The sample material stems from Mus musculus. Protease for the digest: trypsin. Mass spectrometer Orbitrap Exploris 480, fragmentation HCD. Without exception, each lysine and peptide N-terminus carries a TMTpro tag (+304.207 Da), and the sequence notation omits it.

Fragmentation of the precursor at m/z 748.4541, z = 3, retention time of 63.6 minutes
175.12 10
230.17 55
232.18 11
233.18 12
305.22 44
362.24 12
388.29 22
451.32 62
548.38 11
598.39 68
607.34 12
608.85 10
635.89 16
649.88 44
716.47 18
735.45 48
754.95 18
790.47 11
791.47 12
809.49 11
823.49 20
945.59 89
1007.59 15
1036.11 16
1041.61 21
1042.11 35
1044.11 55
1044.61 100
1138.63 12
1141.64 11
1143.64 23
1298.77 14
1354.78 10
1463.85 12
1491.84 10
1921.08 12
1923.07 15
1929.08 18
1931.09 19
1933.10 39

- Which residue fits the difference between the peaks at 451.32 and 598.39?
  The interval measures 147.07 and matches phenylalanine (F), residue mass 147.07.

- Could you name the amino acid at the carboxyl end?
  K, lysine.

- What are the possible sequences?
    GTGSTTGKPLHFK [99%]

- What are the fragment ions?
  whole tag	305.22
b1	362.24
y1	451.32
y2	598.39
b4	607.34
b8++	649.88
y3	735.45
b10++	754.95
b11++	823.49
y5	945.59
b8	1298.77

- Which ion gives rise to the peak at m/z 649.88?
  You are looking at b8++ at m/z 649.88, which corresponds to the first 8 residues (GTGSTTGK), charge 2+.